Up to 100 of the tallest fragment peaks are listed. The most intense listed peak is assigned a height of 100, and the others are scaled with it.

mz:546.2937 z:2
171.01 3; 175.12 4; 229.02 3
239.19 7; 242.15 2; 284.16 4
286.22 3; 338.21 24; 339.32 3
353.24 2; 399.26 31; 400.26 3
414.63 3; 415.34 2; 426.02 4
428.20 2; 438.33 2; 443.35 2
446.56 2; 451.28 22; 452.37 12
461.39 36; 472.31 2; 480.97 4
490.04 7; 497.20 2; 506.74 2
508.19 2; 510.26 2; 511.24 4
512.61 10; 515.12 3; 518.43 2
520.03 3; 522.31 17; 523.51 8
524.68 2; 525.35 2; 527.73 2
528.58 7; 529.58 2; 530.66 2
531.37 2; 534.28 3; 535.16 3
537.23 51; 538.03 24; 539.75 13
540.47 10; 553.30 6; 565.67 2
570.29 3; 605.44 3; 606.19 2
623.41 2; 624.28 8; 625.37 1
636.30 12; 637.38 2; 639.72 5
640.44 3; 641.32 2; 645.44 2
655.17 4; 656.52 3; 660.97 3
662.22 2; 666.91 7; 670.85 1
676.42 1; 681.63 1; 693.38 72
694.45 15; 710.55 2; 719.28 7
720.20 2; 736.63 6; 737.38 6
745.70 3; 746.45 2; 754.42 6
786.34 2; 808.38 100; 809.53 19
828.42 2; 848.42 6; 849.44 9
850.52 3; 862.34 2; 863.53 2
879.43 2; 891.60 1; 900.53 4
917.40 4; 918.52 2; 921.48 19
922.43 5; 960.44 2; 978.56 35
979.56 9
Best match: IGIDGNALYR (prob. 99%)
Mods: none
Formula: C48H78N14O15
Intensity explained: 67%
Bonds covered: 9 of 9
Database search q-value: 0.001
Measured neutral mass: 1090.573 Da
Residues the ladder does not order: none
Labelled peaks: 808.38 y7; 693.38 y6; 537.23 precursor-H2O++; 461.39 y8++; 978.56 y9; 399.26 b4; 338.21 y2; 451.28 y3; 921.48 y8; 809.53 y7 iso1; 522.31 y4; 694.45 y6 iso1; 636.30 y5; 979.56 y9 iso1; 624.28 b7-NH3; 553.30 b6-NH3; 737.38 b8-NH3; 754.42 b8; 922.43 y8 iso1; 917.40 b9; 900.53 b9-NH3; 284.16 b3; 175.12 y1; 400.26 b4 iso1; 570.29 b6; 438.33 b5-H2O; 623.41 b7-H2O; 637.38 y5 iso1; 918.52 b9 iso1; 625.37 b7-NH3 iso1

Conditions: The digestion used trypsin. Recorded with CID fragmentation (instrument: LTQ Orbitrap). Expect fragment mass errors of up to 0.5 m/z.